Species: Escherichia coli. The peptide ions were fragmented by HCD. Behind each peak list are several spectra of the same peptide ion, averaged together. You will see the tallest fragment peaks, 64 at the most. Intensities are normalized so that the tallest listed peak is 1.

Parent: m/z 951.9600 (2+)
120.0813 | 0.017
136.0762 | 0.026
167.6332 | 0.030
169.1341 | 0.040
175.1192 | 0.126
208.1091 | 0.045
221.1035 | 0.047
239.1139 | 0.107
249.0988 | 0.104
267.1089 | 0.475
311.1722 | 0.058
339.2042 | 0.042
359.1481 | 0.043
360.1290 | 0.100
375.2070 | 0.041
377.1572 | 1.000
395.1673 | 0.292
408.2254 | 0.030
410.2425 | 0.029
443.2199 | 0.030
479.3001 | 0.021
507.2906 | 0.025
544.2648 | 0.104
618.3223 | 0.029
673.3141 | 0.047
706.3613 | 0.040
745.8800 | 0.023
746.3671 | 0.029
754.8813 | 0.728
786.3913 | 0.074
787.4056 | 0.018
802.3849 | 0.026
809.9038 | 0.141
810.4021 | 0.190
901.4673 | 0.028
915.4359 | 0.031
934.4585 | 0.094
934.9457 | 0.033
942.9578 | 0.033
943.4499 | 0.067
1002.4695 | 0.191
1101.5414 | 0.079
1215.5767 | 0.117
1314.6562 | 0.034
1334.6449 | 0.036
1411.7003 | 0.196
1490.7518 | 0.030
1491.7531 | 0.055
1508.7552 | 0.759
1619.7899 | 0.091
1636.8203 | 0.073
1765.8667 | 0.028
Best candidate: HEQPPVNVSELETMHR
P(correct): 0.99
PTMs: none; Calculated mass: 1901.9054 Da; Matched intensity: 90%; Cleavages seen: 14 of 15; Taxon: Escherichia coli; Order not fixed by the main ion series: M14-H15
Fragment assignments:
120.0813 | 0.017 (none)
136.0762 | 0.026 (none)
167.6332 | 0.030 (none)
169.1341 | 0.040 (none)
175.1192 | 0.126 (y1)
208.1091 | 0.045 (none)
221.1035 | 0.047 (none)
239.1139 | 0.107 (a2)
249.0988 | 0.104 (b2-H2O)
267.1089 | 0.475 (b2)
311.1722 | 0.058 (internal-PVN)
339.2042 | 0.042 (none)
359.1481 | 0.043 (none)
360.1290 | 0.100 (none)
375.2070 | 0.041 (none)
377.1572 | 1.000 (b3-H2O)
395.1673 | 0.292 (b3)
408.2254 | 0.030 (internal-PPVN)
410.2425 | 0.029 (internal-PVNV)
443.2199 | 0.030 (y3)
479.3001 | 0.021 (none)
507.2906 | 0.025 (internal-PPVNV)
544.2648 | 0.104 (y4)
618.3223 | 0.029 (none)
673.3141 | 0.047 (y5)
706.3613 | 0.040 (y12++)
745.8800 | 0.023 (y13-H2O++)
746.3671 | 0.029 (y13-NH3++)
754.8813 | 0.728 (y13++)
786.3913 | 0.074 (y6)
787.4056 | 0.018 (y6 iso1)
802.3849 | 0.026 (b7)
809.9038 | 0.141 (y14-H2O++)
810.4021 | 0.190 (y14-NH3++)
901.4673 | 0.028 (b8)
915.4359 | 0.031 (y7)
934.4585 | 0.094 (none)
934.9457 | 0.033 (none)
942.9578 | 0.033 (prec-H2O++)
943.4499 | 0.067 (prec-NH3++)
1002.4695 | 0.191 (y8)
1101.5414 | 0.079 (y9)
1215.5767 | 0.117 (y10)
1314.6562 | 0.034 (y11)
1334.6449 | 0.036 (none)
1411.7003 | 0.196 (y12)
1490.7518 | 0.030 (y13-H2O)
1491.7531 | 0.055 (y13-NH3)
1508.7552 | 0.759 (y13)
1619.7899 | 0.091 (y14-NH3)
1636.8203 | 0.073 (y14)
1765.8667 | 0.028 (y15)